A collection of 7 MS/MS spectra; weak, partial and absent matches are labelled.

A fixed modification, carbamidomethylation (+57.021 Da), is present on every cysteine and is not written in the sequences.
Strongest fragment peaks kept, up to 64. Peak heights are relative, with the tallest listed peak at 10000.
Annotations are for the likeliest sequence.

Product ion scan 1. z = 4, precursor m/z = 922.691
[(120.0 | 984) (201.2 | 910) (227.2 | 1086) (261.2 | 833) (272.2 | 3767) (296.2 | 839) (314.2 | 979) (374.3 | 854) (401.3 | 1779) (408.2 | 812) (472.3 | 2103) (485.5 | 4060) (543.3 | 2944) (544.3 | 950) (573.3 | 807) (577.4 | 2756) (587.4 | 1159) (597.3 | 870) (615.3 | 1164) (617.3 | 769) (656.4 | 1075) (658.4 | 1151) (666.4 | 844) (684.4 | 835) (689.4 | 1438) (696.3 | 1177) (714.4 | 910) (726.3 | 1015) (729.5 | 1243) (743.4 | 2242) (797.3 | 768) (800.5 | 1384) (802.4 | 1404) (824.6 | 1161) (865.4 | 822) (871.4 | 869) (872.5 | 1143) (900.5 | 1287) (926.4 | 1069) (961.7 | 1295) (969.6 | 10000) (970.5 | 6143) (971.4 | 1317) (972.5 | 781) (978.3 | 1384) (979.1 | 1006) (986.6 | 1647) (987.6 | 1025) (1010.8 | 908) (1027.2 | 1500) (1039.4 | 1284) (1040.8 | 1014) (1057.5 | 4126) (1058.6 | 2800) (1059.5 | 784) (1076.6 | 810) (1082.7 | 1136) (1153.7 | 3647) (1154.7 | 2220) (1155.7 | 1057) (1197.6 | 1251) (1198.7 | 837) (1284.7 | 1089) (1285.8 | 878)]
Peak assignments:
272.2 → y2 +PR
401.3 → y3 +E
201.2 → y3++
472.3 → y4 +A
543.3 → y5 +A
656.4 → y6 +L
743.4 → y7 +S
872.5 → y8 +E
969.6 → y9 +P
485.5 → y9++
1082.7 → y10 +L
1197.6 → y11 +D
1284.7 → y12 +S
261.2 → b2 +FL
374.3 → b3 +L
615.3 → b6 +GPS
800.5 → b9 +GGA
986.6 → b11 +GE
1057.5 → b12 +A
1010.8 → b21++
1040.8 → y20-H2O++
797.3 → b18-H3PO4++
961.7 → b21-H3PO4++
1153.7 → b25-H3PO4++
587.4 → a6
120.0 → F immonium
544.3 → y5 iso1
970.5 → y9 iso1
987.6 → b11 iso1
1058.6 → b12 iso1
1198.7 → y11 iso1
1285.8 → y12 iso1
Likeliest peptide: FLLGPSGGAGEAPGS(+79.97)PDTEQALSALSDLPESLAAEPR (confidence 0.90) or FLLGPSGGAGEAPGSPDT(+79.97)EQALSALSDLPESLAAEPR (confidence 0.05)
Calculated monoisotopic mass: 3686.7353 Da; Share of listed intensity explained: 64%; Bonds covered: 18 of 36

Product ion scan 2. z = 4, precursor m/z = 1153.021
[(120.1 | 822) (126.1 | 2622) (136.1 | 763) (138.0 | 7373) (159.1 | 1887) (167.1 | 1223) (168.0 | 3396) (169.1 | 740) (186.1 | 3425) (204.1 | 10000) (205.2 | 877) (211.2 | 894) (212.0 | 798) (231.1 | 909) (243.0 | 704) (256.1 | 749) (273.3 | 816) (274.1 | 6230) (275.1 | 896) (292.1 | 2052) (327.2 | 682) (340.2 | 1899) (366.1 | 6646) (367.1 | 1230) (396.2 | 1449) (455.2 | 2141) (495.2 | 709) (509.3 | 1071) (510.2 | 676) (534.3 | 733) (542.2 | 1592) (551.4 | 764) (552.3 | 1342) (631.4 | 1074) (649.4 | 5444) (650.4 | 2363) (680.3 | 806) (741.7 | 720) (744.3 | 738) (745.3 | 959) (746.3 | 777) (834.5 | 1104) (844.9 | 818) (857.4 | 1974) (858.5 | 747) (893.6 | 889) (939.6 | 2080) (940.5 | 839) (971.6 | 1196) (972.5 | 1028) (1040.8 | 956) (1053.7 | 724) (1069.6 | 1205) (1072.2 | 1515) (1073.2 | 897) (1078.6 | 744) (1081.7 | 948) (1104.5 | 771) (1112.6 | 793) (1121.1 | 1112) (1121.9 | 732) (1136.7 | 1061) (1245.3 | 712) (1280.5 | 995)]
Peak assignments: no ion series assigned
Likeliest peptide: not identified

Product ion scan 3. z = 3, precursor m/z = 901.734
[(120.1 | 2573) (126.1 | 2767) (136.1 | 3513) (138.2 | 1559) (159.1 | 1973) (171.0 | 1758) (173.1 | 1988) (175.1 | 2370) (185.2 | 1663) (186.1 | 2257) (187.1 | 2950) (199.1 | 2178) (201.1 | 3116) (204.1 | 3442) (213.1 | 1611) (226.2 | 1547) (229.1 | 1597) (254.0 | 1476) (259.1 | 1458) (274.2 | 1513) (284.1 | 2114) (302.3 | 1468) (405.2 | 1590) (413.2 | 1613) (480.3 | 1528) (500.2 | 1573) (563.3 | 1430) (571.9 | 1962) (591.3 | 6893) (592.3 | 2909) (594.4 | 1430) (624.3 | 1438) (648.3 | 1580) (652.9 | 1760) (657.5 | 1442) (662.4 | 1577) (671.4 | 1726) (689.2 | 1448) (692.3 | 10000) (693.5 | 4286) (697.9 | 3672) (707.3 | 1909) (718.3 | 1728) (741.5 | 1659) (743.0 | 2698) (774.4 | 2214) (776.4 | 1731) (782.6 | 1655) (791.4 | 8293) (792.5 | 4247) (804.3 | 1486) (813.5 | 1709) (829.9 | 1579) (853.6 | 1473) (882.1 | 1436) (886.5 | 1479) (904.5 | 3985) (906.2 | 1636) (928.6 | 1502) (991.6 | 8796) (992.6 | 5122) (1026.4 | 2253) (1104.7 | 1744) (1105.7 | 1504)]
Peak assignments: no ion series assigned
Likeliest peptide: unassigned

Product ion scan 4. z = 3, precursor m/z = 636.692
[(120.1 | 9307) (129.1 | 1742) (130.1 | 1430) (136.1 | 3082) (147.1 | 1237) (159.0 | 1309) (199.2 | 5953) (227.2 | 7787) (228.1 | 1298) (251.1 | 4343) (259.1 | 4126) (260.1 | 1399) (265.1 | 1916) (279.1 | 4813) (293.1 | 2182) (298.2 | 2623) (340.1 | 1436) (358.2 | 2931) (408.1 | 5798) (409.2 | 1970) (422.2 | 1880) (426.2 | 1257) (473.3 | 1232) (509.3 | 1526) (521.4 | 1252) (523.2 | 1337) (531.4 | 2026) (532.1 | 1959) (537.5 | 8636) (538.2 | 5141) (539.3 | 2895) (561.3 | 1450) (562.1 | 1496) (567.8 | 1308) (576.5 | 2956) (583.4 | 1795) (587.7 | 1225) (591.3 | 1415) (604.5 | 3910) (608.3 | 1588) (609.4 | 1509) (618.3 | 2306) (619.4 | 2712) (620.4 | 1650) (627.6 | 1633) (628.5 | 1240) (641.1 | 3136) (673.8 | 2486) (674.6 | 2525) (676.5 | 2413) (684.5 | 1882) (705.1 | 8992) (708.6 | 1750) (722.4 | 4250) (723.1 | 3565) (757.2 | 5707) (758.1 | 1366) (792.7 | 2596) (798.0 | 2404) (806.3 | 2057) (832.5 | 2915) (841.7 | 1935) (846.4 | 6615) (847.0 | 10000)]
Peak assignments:
147.1 → y1 +K
583.4 → y5
684.5 → y6 +T
567.8 → y10++
673.8 → y12++ +PD
841.7 → y15++ +APS(+79.97)
227.2 → b2 +IL
298.2 → b3 +A
129.1 → y1-H2O
708.6 → y13-H3PO4++
792.7 → y15-H3PO4++
199.2 → a2
561.3 → b6-H3PO4 or y15+++
757.2 → y13++ or y14-H3PO4++
832.5 → b16-H3PO4++ or y15-H2O++
604.5 → parent-H3PO4+++
Likeliest peptide: ILAPS(+79.97)PDSLLHTPLIIK (confidence 0.90)
Calculated monoisotopic mass: 1907.0533 Da; Share of listed intensity explained: 25%; Bonds covered: 7 of 16

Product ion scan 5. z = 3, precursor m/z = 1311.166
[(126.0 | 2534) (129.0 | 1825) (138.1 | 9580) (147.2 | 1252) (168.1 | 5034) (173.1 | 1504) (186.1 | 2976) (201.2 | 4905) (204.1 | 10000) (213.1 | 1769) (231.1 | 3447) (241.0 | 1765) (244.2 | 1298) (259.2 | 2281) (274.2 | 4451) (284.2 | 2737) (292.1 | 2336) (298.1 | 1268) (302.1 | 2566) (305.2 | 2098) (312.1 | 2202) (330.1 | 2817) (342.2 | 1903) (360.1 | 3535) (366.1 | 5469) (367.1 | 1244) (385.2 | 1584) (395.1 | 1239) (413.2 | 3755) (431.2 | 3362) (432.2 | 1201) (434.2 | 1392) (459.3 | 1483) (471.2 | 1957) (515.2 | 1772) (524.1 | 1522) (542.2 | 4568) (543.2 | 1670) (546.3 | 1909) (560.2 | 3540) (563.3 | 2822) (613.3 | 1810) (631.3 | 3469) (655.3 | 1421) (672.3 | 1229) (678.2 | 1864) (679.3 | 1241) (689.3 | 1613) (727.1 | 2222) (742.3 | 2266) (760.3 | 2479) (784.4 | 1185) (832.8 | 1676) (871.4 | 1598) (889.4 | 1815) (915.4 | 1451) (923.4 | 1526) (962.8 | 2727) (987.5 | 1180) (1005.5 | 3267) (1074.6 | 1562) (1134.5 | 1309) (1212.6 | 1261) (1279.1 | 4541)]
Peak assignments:
147.2 → y1 +K
305.2 → y3 +SA
434.2 → y4 +E
563.3 → y5 +E
678.2 → y6 +D
1005.5 → y9 +PTE
655.3 → y11++ +HS(+79.97)
201.2 → b2 +AE
302.1 → b3 +T
431.2 → b4 +E
560.2 → b5 +E
631.3 → b6 +A
760.3 → b7 +E
889.4 → b8 +E
987.5 → y9-H2O
284.2 → b3-H2O
413.2 → b4-H2O
542.2 → b5-H2O
613.3 → b6-H2O
742.3 → b7-H2O
871.4 → b8-H2O
173.1 → a2
274.2 → a3
432.2 → b4 iso1
543.2 → b5-H2O iso1
Likeliest peptide: AETEEAEEPEEDGEEHVCVS(+79.97)ASKHS(+79.97)PTEDEESAK (confidence 0.50) or AETEEAEEPEEDGEEHVCVSAS(+79.97)KHS(+79.97)PTEDEESAK (confidence 0.45)

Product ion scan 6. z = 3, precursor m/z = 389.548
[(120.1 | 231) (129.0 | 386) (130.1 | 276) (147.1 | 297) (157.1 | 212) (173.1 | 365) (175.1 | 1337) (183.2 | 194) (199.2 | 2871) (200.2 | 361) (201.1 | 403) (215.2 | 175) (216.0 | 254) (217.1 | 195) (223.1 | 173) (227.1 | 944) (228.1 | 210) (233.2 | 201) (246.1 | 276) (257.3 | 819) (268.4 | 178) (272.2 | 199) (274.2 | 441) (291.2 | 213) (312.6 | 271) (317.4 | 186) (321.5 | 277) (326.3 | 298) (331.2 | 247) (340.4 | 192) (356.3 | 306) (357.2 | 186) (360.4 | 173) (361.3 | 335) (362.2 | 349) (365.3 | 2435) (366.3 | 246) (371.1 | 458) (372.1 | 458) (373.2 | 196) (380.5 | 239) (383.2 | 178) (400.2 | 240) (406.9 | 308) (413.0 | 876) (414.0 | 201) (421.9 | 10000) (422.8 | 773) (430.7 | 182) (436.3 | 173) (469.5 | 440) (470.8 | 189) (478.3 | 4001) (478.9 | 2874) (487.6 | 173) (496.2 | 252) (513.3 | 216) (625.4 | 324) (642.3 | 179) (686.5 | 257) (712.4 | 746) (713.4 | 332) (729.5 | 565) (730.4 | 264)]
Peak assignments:
175.1 → y1 +R
227.1 → b2 +IL
729.5 → y7-H3PO4
365.3 → y7-H3PO4++
421.9 → y8-H3PO4++
478.3 → y9-H3PO4++
199.2 → a2
730.4 → y7-H3PO4 iso1
Likeliest peptide: ILLKAAS(+79.97)QSR (confidence 0.75) or ILLKAASQS(+79.97)R (confidence 0.15)

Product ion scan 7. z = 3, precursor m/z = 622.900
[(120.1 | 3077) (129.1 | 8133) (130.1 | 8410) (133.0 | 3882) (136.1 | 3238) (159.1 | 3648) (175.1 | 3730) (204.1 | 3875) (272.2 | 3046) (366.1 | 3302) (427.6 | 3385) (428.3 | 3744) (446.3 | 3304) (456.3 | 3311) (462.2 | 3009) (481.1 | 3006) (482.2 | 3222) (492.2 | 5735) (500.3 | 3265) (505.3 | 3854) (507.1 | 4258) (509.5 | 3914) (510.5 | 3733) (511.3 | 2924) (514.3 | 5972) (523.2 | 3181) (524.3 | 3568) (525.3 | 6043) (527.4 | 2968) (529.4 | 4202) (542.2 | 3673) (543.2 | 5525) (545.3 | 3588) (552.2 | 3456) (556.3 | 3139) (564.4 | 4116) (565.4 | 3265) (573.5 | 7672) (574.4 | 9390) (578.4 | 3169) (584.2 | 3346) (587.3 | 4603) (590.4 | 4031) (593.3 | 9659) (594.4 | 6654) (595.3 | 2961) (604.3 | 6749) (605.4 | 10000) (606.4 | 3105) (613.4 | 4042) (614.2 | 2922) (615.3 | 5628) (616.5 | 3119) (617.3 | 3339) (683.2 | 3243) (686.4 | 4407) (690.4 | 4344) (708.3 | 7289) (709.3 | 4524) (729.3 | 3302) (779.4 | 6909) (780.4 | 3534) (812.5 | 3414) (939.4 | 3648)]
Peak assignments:
175.1 → y1 +R
492.2 → y4 +STE
593.3 → y5 +T
708.3 → y6 +D
779.4 → y7 +A
939.4 → y8 +C
543.2 → b6-H3PO4
590.4 → parent-H3PO4+++
159.1 → W immonium
780.4 → y7 iso1
Likeliest peptide: S(+79.97)PSSDSWTCADTSTER (confidence 0.70) or SPSS(+79.97)DSWTCADTSTER (confidence 0.10) or SPSSDS(+79.97)WTCADTSTER (confidence 0.10)

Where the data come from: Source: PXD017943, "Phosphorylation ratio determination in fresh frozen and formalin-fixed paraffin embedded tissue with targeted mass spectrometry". Sample: Homo sapiens. Source instrument: Orbitrap Fusion Lumos. Fragment m/z values are accurate only to about 0.5.